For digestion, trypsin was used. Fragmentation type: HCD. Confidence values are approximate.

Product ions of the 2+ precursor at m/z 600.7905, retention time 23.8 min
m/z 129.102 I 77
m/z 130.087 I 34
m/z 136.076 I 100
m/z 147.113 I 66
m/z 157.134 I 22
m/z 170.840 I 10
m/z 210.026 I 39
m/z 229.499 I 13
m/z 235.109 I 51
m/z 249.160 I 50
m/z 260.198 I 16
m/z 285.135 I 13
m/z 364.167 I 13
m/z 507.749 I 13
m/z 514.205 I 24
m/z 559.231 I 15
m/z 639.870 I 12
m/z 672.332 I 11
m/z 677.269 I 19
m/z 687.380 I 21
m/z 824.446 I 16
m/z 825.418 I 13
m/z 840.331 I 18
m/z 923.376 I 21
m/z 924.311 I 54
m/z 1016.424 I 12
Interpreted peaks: {"136.076": "imm. Y", "129.102": "y1-H2O", "147.113": "y1", "235.109": "a2", "130.087": "y1-NH3", "514.205": "b4", "923.376": "b7-H2O", "687.380": "y5", "677.269": "b5", "840.331": "b6", "260.198": "y2"}
Proposed sequence: DFNHYYTLK [0.99]
Mods: none; Formula: C57H77N13O16; Calculated mass: 1199.5611 Da; Precursor error: +4.4 ppm; Matched intensity: 59%; Bonds covered: 5 of 8; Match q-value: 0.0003; Neutral mass: 1199.566 Da; Order taken from the database: D1-H4